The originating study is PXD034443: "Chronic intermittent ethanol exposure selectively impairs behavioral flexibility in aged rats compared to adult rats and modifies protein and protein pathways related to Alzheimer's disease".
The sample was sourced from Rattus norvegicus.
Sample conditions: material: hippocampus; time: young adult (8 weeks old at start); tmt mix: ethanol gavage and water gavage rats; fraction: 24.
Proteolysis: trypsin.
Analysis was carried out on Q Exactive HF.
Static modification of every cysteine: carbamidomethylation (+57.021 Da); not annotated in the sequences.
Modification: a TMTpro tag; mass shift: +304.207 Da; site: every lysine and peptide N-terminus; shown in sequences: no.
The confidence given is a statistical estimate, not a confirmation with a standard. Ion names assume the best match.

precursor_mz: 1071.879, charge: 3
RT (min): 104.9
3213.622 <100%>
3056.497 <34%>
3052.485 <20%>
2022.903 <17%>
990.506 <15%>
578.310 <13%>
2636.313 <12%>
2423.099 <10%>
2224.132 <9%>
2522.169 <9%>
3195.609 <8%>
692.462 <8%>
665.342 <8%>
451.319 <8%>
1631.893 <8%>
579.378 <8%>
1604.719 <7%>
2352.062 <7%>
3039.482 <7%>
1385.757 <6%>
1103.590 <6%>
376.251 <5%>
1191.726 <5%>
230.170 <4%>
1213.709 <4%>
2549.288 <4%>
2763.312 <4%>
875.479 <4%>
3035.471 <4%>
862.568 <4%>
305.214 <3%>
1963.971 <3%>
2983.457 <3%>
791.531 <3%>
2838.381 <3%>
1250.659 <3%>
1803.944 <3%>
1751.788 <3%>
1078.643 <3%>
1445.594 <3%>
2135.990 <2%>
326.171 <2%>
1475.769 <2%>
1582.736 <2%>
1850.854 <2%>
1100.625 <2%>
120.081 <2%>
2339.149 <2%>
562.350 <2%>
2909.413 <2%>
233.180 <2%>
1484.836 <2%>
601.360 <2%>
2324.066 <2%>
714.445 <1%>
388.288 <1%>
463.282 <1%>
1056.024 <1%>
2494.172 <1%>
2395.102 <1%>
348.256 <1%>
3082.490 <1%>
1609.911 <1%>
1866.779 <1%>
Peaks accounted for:
ion	m/z
p	3213.62
b16	2022.90
b7	990.51
b3	578.31
y21	2636.31
b20	2423.10
y17	2224.13
b21	2522.17
y3	692.46
b4	665.34
y1	451.32
y2	579.38
b12	1604.72
b19	2352.06
b8	1103.59
b1	376.25
y8	1191.73
y20	2549.29
b23	2763.31
b6	875.48
y5	862.57
cleaved tag	305.21
y15	1963.97
y4	791.53
y23	2838.38
b9	1250.66
y14	1803.94
b13	1751.79
y7	1078.64
b17	2135.99
PID internal	326.17
b14	1850.85
imm. F	120.08
y18	2339.15
y2-NH3	562.35
a19	2324.07
b2	463.28
y16++	1056.02
a21	2494.17
a20	2395.10
a1	348.26
y12	1609.91
Putative IDs: {"ASDSPIDLFCGDFVGDISEAVIQK with a sodium ion in place of a proton (+21.982 Da); the site is not settled": "90%"}
Taxon: Rattus norvegicus
Observed mass: 3212.615 Da